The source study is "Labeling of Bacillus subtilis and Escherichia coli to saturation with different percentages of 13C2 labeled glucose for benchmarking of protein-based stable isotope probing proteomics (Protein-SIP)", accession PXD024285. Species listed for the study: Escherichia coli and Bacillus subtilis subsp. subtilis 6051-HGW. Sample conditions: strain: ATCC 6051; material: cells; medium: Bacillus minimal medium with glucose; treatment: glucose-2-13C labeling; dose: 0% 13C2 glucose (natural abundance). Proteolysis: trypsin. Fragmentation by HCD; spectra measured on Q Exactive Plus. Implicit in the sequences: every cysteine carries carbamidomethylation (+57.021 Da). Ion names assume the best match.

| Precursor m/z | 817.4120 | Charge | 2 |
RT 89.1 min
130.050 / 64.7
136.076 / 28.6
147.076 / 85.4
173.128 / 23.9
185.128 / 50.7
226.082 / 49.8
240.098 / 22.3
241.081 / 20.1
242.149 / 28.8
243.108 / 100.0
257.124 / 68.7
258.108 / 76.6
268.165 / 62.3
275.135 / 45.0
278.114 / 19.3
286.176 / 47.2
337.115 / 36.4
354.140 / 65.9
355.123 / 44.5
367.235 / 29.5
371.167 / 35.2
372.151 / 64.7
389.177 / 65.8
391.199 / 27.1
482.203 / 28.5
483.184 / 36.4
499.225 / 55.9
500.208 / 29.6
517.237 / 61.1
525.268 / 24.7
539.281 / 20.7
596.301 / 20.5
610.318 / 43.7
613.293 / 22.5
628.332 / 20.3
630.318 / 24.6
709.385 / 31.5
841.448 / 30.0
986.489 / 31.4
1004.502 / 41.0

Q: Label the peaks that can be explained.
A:
- 147.076: y1+
- 275.135: y2+
- 389.177: y3+
- 517.237: y4+
- 630.318: y5+
- 185.128: b2+
- 286.176: b3+
- 628.332: b7+
- 841.448: b9+
- 1004.502: b10+
- 130.050: y1-NH3+
- 257.124: y2-H2O+
- 258.108: y2-NH3+
- 371.167: y3-H2O+
- 372.151: y3-NH3+
- 499.225: y4-H2O+
- 500.208: y4-NH3+
- 613.293: y5-NH3+
- 268.165: b3-H2O+
- 367.235: b4-H2O+
- 539.281: b6-H2O+
- 610.318: b7-H2O+
- 709.385: b8-H2O+
- 986.489: b10-H2O+
- 242.149: internal IQ
- 243.108: internal QN
- 278.114: internal NY
- 391.199: internal NYI
- 136.076: Y immonium

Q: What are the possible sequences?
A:
  IATVGDAVNYIQNQQ (prob. 99%)

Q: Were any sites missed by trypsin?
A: Missed sites: 0.

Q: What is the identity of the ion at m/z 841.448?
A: Assignment for m/z 841.448: b9+, i.e. the first 9 residues (IATVGDAVN), charge 1+.